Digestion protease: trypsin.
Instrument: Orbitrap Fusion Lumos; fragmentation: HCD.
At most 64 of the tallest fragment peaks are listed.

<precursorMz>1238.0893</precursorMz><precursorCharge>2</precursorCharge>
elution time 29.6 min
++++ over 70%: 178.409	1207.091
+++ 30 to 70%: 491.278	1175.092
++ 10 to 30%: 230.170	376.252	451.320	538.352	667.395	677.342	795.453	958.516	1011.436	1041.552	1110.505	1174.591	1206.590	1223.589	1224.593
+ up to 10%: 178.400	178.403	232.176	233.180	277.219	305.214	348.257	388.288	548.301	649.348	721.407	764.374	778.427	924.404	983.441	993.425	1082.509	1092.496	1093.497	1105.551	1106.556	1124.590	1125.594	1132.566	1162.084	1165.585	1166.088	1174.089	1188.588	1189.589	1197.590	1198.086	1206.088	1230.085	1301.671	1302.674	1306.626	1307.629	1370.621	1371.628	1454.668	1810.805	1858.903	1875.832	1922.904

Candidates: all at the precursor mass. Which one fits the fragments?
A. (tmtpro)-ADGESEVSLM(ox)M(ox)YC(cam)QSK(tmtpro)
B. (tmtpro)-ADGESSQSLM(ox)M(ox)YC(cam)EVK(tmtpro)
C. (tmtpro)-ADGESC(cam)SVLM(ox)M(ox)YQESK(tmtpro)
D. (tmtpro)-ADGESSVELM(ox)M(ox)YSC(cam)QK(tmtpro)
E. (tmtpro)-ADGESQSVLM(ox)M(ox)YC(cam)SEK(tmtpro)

Answer: C ((tmtpro)-ADGESC(cam)SVLM(ox)M(ox)YQESK(tmtpro)). b and y ions matched in the spectrum: 7 for A, 6 for B, 16 for C, 6 for D and 7 for E.

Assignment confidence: 0.99
Ion assignments:
- 305.21: cleaved tag
- 348.26: a1
- 376.25: b1
- 451.32: y1
- 491.28: b2
- 538.35: y2
- 548.30: b3
- 649.35: a4
- 667.40: y3
- 677.34: b4
- 764.37: b5
- 778.43: y4-NH3
- 795.45: y4
- 924.40: b6
- 958.52: y5
- 983.44: a7
- 993.43: b7-H2O
- 1011.44: b7
- 1041.55: y6-CH4SO
- 1082.51: a8
- 1092.50: b8-H2O
- 1093.50: b8-H2O isotope
- 1105.55: y6
- 1106.56: y6 isotope
- 1110.51: b8
- 1188.59: y7-CH4SO
- 1189.59: y7-CH4SO isotope
- 1206.09: p-CH4SO(2+)
- 1206.59: p-CH4SO(2+) isotope
- 1223.59: b9
- 1224.59: b9 isotope
- 1301.67: y8-CH4SO
- 1302.67: y8-CH4SO isotope
- 1306.63: b10-CH4SO
- 1307.63: b10-CH4SO isotope
- 1370.62: b10